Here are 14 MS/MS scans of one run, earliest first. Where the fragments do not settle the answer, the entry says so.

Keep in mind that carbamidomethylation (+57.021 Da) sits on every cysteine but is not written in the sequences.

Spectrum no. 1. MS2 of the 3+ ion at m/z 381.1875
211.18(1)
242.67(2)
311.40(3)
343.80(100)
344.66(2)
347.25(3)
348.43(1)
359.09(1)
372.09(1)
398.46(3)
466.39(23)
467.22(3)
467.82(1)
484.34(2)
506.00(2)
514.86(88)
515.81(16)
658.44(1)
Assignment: IPCSSIHGDR
Certainty: strong, 90%
Competing matches: none
Marked peaks: 242.67 = y4 2+; 311.40 = y8 3+; 343.80 = y9 3+; 347.25 = y3; 398.46 = b7 2+; 466.39 = y8 2+ or y4-H2O; 506.00 = y9-H2O 2+; 514.86 = y9 2+; 658.44 = b6

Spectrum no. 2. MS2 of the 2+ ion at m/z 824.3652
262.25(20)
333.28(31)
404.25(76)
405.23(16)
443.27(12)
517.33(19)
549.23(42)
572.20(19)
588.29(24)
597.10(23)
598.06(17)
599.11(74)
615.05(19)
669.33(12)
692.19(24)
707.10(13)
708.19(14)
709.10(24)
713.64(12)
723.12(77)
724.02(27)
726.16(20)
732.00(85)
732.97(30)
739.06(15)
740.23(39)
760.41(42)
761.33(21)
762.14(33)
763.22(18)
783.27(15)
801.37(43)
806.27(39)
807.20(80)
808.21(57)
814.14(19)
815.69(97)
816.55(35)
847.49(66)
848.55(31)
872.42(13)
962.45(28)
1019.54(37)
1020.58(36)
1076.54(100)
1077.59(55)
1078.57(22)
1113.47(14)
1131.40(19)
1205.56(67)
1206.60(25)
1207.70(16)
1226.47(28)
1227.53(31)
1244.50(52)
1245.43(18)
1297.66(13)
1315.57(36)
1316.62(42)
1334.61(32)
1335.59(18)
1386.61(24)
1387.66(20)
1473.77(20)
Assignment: GQQEEGGDSGDALAASR
Certainty: very strong, 99%
Competing matches: none
Marked peaks: 262.25 = y2; 333.28 = y3; 404.25 = y4; 405.23 = y4 isotope; 443.27 = b4; 517.33 = y5; 572.20 = b5; 588.29 = y6; 669.33 = b7-NH3; 732.00 = y15 2+; 760.41 = y8; 761.33 = y8 isotope; 783.27 = b8-H2O; 801.37 = b8; 815.69 = precursor-H2O 2+; 847.49 = y9; 848.55 = y9 isotope; 962.45 = y10; 1019.54 = y11; 1076.54 = y12; 1077.59 = y12 isotope; 1113.47 = b12-H2O; 1131.40 = b12; 1205.56 = y13; 1206.60 = y13 isotope; 1226.47 = b13-H2O; 1227.53 = b13-NH3; 1244.50 = b13; 1245.43 = b13 isotope; 1315.57 = b14; 1334.61 = y14; 1335.59 = y14 isotope; 1386.61 = b15; 1387.66 = b15 isotope; 1473.77 = b16

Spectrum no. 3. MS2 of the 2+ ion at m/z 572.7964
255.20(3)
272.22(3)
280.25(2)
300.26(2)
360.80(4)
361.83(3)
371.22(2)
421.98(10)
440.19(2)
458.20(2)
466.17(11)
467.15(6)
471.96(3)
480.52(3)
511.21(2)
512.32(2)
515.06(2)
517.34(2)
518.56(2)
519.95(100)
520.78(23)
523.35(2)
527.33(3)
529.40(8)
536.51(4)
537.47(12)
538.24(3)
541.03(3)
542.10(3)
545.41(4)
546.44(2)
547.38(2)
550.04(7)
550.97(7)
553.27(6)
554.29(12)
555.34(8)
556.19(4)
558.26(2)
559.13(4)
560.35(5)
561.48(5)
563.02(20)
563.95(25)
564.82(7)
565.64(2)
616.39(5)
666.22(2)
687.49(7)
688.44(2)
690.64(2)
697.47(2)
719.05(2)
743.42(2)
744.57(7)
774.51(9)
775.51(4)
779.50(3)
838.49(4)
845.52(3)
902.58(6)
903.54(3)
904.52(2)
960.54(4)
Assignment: SPDASAAADIVK
Certainty: very strong, 99%
Competing matches: none
Marked peaks: 272.22 = a3; 300.26 = b3; 371.22 = b4; 511.21 = b6-H2O; 527.33 = y5-H2O; 545.41 = y5; 563.95 = precursor-H2O 2+; 616.39 = y6; 687.49 = y7; 688.44 = y7 isotope; 774.51 = y8; 775.51 = y8 isotope; 845.52 = y9; 960.54 = y10

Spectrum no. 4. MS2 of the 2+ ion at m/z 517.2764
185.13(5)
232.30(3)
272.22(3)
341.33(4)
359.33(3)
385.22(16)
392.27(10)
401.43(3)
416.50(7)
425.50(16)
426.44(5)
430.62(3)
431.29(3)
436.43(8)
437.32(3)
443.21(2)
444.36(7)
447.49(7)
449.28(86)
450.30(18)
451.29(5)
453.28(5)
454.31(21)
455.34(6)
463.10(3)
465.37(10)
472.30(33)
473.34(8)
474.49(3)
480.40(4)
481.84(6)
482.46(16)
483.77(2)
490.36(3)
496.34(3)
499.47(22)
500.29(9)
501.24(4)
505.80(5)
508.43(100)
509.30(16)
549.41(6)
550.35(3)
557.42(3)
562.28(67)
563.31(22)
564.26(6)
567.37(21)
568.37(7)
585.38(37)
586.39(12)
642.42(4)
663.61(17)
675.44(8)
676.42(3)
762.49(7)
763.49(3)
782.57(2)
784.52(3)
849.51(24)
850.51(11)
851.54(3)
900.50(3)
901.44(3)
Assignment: LASSILGCGR
Certainty: very strong, 99%
Competing matches: none
Marked peaks: 185.13 = b2; 232.30 = y2; 272.22 = b3; 341.33 = b4-H2O; 359.33 = b4; 392.27 = y3; 425.50 = y8 2+; 431.29 = y4-H2O; 444.36 = a5; 449.28 = y4; 450.30 = y4 isotope; 454.31 = b5-H2O; 455.34 = b5-H2O isotope; 472.30 = b5; 473.34 = b5 isotope; 508.43 = precursor-H2O 2+; 557.42 = a6; 562.28 = y5; 563.31 = y5 isotope; 567.37 = b6-H2O; 568.37 = b6-H2O isotope; 585.38 = b6; 586.39 = b6 isotope; 642.42 = b7; 675.44 = y6; 676.42 = y6 isotope; 762.49 = y7; 763.49 = y7 isotope; 784.52 = b8-H2O; 849.51 = y8; 850.51 = y8 isotope

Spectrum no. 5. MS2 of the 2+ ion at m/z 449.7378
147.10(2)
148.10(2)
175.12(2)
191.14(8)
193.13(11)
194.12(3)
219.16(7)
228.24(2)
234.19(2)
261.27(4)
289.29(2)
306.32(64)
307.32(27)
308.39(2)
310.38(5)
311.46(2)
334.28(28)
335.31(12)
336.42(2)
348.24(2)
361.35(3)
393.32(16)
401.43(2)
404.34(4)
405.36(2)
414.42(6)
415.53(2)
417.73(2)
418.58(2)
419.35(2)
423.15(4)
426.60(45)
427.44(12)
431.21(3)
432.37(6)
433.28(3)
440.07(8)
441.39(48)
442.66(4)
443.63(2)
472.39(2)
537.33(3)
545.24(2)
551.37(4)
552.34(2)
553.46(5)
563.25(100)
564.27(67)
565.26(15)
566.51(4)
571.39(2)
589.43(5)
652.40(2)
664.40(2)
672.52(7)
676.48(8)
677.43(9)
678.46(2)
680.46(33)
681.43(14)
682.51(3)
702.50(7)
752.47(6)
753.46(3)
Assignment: AFEQLYK
Certainty: strong, 90%
Competing matches: none
Marked peaks: 191.14 = a2; 219.16 = b2; 310.38 = y2; 348.24 = b3; 551.37 = y4; 552.34 = y4 isotope; 589.43 = b5; 680.46 = y5; 681.43 = y5 isotope; 752.47 = b6; 753.46 = b6 isotope

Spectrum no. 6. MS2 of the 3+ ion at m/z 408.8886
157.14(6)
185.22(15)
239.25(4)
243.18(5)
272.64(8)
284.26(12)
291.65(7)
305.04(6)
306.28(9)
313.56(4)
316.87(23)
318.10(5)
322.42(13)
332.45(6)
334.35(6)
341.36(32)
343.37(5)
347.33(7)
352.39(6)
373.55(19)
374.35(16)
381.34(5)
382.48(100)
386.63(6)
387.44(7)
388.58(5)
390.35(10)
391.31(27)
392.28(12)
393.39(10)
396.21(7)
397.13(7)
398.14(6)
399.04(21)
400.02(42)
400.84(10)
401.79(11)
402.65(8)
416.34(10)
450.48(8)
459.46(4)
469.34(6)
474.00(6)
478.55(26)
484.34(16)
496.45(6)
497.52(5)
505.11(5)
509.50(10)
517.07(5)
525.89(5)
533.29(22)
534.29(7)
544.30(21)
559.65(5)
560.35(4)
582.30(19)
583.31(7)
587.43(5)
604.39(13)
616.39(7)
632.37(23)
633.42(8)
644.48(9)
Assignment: HAPFEVQQLR
Certainty: very strong, 99%
Competing matches: none
Marked peaks: 272.64 = y4 2+; 306.28 = b3; 322.42 = y5 2+; 341.36 = b6 2+; 416.34 = y3; 544.30 = y4 or y9 2+; 582.30 = b5; 583.31 = b5 isotope

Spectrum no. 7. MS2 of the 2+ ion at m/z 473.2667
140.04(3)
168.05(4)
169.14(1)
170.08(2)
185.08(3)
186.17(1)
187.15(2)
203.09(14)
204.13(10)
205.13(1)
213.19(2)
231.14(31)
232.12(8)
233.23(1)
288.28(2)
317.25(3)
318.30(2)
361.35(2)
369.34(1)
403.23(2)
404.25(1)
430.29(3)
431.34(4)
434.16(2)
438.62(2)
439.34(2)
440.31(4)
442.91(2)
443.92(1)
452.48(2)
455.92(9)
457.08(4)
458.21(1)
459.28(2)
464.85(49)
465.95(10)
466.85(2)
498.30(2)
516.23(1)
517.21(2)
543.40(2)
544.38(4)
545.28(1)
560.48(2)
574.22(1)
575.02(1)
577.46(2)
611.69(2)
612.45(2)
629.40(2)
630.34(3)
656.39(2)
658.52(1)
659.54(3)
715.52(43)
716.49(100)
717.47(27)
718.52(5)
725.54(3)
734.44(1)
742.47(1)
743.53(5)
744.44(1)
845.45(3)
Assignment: TEGDILLGK
Certainty: very strong, 99%
Competing matches: none
Marked peaks: 203.09 = a2; 204.13 = y2; 231.14 = b2; 317.25 = y3; 403.23 = b4; 430.29 = y4; 543.40 = y5; 715.52 = y7

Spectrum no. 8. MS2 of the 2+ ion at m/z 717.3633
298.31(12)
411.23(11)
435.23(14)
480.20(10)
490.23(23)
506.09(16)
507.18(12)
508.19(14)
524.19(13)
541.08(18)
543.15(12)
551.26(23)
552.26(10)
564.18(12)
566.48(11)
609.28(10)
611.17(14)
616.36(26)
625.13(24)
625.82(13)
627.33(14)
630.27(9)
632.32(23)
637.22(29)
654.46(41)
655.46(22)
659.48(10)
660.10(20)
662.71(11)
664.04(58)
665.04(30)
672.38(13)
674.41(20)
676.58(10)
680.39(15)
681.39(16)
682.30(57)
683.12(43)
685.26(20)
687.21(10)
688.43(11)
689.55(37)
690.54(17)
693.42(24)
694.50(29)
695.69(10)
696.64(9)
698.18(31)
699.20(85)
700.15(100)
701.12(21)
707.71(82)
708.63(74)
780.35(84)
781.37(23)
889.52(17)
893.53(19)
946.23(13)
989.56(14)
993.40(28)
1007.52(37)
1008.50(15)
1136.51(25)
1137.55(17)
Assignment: ALIENISEESGSGK
Certainty: very strong, 99%
Competing matches: none
Marked peaks: 298.31 = b3; 435.23 = y5; 564.18 = y6; 654.46 = b6; 655.46 = b6 isotope; 682.30 = y13 2+; 693.42 = y7; 780.35 = y8; 781.37 = y8 isotope; 893.53 = y9; 1007.52 = y10; 1008.50 = y10 isotope; 1136.51 = y11; 1137.55 = y11 isotope

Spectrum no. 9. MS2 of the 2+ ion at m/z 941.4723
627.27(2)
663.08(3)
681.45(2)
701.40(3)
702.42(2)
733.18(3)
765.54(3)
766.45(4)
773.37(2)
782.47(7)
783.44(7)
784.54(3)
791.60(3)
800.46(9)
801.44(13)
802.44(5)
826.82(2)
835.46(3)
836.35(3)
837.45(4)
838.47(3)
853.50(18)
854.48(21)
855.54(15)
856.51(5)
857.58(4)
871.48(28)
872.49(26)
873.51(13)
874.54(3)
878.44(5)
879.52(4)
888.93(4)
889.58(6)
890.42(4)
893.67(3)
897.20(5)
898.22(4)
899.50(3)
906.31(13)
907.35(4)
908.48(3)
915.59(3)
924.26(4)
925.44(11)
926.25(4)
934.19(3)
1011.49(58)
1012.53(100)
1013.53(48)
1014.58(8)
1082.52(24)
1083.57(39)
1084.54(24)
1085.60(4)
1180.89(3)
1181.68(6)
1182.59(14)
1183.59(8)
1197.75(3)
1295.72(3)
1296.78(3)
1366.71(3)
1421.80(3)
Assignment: TEASQALVAPPANAVGDDR
Certainty: weak, 60%
Competing matches: none
Marked peaks: 701.40 = b7; 782.47 = b8-H2O; 800.46 = b8; 853.50 = b9-H2O; 854.48 = b9-NH3; 871.48 = b9; 1011.49 = y10; 1082.52 = y11; 1181.68 = y12

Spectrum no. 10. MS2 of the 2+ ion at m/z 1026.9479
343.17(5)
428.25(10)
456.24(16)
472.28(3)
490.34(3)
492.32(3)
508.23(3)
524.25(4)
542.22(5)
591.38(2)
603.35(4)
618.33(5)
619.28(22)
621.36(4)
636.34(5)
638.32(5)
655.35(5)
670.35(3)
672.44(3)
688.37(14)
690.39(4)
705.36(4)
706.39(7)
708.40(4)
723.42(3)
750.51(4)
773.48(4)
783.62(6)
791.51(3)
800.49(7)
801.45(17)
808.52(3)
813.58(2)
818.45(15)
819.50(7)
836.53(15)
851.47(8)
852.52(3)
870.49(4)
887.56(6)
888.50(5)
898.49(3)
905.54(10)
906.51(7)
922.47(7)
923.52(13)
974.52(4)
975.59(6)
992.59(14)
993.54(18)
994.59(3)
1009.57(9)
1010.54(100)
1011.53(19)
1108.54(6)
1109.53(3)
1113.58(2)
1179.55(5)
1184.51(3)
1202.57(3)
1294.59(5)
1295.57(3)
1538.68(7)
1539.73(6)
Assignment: GSISGIDEDADAATEESTER
Certainty: very strong, 99%
Competing matches: none
Marked peaks: 492.32 = y4; 603.35 = y5-H2O; 621.36 = y5; 750.51 = y6; 851.47 = y7; 852.52 = y7 isotope; 898.49 = y17 2+; 905.54 = y8-NH3; 906.51 = y8-NH3 isotope; 922.47 = y8; 975.59 = y9-H2O; 993.54 = y9; 994.59 = y9 isotope; 1108.54 = y10; 1109.53 = y10 isotope; 1113.58 = b12-H2O; 1179.55 = y11; 1184.51 = b13-H2O; 1202.57 = b13; 1294.59 = y12; 1295.57 = y12 isotope; 1538.68 = y14; 1539.73 = y14 isotope

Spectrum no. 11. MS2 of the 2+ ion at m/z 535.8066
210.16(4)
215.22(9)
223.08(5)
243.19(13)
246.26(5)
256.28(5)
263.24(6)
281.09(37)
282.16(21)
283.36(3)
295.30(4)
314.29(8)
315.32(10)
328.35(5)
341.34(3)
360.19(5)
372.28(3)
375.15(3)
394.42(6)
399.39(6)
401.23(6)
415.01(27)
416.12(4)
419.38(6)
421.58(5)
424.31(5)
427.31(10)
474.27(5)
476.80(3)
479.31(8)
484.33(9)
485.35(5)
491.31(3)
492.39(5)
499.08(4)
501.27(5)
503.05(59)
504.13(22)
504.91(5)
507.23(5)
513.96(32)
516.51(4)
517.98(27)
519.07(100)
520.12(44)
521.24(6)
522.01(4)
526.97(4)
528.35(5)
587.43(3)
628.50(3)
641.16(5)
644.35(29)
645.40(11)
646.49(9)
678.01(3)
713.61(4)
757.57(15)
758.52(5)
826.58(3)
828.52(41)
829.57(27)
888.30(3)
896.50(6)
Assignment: IEAICPVLR
Certainty: strong, 90%
Competing matches: none
Marked peaks: 215.22 = a2; 243.19 = b2; 314.29 = b3; 415.01 = y7 2+; 427.31 = b4; 479.31 = y8 2+; 484.33 = y4; 587.43 = b5; 644.35 = y5; 645.40 = y5 isotope; 757.57 = y6; 758.52 = y6 isotope; 828.52 = y7; 829.57 = y7 isotope; 896.50 = b8

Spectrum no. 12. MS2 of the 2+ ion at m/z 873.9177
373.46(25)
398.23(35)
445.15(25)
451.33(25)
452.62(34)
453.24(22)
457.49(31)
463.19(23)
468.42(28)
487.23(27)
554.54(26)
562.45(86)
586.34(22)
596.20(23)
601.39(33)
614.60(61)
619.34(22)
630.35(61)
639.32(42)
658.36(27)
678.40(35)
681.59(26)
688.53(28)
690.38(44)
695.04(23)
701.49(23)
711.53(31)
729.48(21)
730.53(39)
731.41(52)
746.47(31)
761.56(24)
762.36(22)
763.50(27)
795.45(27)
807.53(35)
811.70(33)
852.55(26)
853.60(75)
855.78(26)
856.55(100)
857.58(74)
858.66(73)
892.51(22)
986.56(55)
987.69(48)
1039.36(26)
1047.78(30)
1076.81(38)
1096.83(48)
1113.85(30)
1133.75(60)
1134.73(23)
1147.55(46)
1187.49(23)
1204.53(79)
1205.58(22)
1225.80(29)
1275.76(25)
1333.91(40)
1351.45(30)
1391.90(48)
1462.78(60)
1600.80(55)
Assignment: GDIEGAAFGEAEGGEPIK
Certainty: strong, 90%
Competing matches: none
Marked peaks: 468.42 = y4-H2O; 586.34 = a7; 596.20 = b7-H2O; 614.60 = b7; 729.48 = y7; 731.41 = y15 2+; 761.56 = b8; 986.56 = y10; 1133.75 = y11; 1134.73 = y11 isotope; 1147.55 = b12; 1204.53 = y12 or b13; 1275.76 = y13; 1600.80 = b17

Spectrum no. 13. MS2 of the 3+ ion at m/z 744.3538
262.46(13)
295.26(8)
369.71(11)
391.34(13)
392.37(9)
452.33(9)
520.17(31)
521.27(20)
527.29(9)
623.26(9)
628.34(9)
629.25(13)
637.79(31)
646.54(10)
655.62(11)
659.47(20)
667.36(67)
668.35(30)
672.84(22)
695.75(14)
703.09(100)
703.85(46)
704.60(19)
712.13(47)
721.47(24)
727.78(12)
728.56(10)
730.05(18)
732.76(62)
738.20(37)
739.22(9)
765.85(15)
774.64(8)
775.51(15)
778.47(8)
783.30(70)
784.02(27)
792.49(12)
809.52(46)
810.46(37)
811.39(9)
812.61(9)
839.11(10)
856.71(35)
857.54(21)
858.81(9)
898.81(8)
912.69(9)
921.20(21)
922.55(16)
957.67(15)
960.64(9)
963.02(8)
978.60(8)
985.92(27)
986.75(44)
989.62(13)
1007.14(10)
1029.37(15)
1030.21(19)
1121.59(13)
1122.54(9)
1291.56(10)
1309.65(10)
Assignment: LWNTEQGYESTLAAFEESR
Certainty: strong, 90%
Competing matches: none
Marked peaks: 369.71 = y6 2+; 391.34 = y3; 520.17 = y4; 655.62 = b11 2+; 667.36 = y5; 668.35 = y5 isotope; 703.09 = b12-H2O 2+; 712.13 = b12 2+; 738.20 = y6; 739.22 = y6 isotope; 783.30 = b14 2+; 809.52 = y7; 856.71 = b15 2+; 858.81 = y15 2+; 921.20 = b16 2+; 922.55 = y8; 985.92 = b17 2+; 1029.37 = b18 2+; 1121.59 = b9; 1122.54 = b9 isotope; 1291.56 = b11-H2O; 1309.65 = b11

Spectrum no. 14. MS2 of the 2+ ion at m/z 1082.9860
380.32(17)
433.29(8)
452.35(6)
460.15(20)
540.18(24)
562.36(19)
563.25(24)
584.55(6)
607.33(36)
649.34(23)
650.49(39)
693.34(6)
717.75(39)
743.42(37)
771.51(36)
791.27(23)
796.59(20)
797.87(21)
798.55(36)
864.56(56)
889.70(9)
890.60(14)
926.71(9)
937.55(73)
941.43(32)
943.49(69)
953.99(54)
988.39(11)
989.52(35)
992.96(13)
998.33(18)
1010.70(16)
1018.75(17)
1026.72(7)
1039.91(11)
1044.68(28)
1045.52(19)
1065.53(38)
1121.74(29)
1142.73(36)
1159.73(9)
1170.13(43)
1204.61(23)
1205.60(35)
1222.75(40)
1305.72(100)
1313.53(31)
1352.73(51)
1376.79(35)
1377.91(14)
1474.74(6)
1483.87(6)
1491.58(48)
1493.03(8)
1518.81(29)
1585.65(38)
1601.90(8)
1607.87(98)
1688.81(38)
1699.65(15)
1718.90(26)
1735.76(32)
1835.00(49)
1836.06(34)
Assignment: CIGVEDDAFNTFFSETGAGK
Certainty: very strong, 99%
Competing matches: none
Marked peaks: 433.29 = y5; 562.36 = y6; 649.34 = y7; 771.51 = b7-H2O; 796.59 = y8; 943.49 = y9; 989.52 = b9-H2O; 1026.72 = y10-H2O; 1044.68 = y10; 1045.52 = y10 isotope; 1121.74 = b10; 1204.61 = b11-H2O; 1222.75 = b11; 1305.72 = y12; 1376.79 = y13; 1377.91 = y13 isotope; 1474.74 = y14-NH3; 1491.58 = y14; 1718.90 = y16-NH3; 1735.76 = y16; 1835.00 = y17; 1836.06 = y17 isotope

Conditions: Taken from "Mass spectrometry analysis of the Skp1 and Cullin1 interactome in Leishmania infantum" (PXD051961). Sample: Leishmania infantum. Protein cleavage by trypsin. Instrument used: LTQ Orbitrap Velos. Fragmentation used: CID. The fragment scans are low resolution (about ±0.5 m/z).